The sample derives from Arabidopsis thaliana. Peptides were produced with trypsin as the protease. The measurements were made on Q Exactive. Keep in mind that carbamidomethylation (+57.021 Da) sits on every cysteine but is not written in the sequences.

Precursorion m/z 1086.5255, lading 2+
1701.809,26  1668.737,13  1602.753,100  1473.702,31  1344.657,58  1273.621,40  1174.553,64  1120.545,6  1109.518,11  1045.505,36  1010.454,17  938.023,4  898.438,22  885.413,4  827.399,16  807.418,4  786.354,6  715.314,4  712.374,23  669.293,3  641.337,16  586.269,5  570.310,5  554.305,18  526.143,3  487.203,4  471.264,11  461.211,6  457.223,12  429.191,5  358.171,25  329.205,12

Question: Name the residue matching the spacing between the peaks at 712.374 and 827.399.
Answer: It works out to 115.025, which fits aspartate (D) (residue mass 115.027).

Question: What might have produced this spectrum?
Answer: IDELVEEAVEFADASPQPGR (prob. 90%)

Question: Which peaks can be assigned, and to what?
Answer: 554.31 [y5], 570.31 [b5], 641.34 [y6], 712.37 [y7], 827.40 [y8], 898.44 [y9], 1045.51 [y10], 1174.55 [y11], 1273.62 [y12], 1344.66 [y13], 1473.70 [y14], 1602.75 [y15], 1701.81 [y16]

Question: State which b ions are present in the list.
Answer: b5.